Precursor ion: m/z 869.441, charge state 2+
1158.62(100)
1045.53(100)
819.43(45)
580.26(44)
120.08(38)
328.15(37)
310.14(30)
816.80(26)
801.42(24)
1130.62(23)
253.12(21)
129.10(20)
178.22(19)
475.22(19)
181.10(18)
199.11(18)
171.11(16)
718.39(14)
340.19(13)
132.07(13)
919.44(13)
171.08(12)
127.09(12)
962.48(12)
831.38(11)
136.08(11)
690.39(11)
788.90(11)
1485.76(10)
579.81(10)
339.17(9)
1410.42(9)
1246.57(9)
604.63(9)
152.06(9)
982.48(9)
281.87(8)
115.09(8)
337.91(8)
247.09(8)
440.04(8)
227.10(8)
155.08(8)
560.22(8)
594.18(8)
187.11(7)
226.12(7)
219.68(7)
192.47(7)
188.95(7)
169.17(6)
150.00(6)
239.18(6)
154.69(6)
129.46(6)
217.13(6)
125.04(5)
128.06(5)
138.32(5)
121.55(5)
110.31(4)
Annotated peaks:
253.12  y2 +FS
580.26  y5 +PTE
919.44  y8 +PEL
718.39  b6
819.43  b7 +T
1045.53  b9 +PE
1158.62  b10 +L
579.81  b10²⁺
1485.76  b13 +PTE
801.42  b7-H2O
690.39  a6
1130.62  a10
171.11  int(TP-CO)
181.10  int(TP-H2O)
199.11  int(TP)
227.10  int(PE)
310.14  int(TPE-H2O)
328.15  int(TPE)
340.19  int(PEL)
475.22  int(PTEF)
120.08  Imm-F
136.08  Imm-Y
Plausible peptides:
1. PRYTTVTPELPTEFS, high
Mods: none
Molecular formula: C79H120N18O26
Backbone bonds with an ion: 5 of 14
Source protein: Transmembrane protein 135 (TMEM135, Q86UB9)

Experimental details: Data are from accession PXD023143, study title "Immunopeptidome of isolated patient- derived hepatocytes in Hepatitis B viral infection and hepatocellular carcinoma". The sample originates from Homo sapiens. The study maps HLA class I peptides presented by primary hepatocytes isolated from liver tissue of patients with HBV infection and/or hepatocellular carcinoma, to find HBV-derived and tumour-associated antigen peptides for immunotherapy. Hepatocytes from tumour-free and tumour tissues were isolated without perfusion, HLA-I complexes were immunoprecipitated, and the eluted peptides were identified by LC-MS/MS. Conditions of this sample: extract: HLA-I bound peptides (immunoprecipitation). Protease digestion: not performed. The mass spectrometer used was Orbitrap Fusion Lumos, with HCD as the fragmentation method.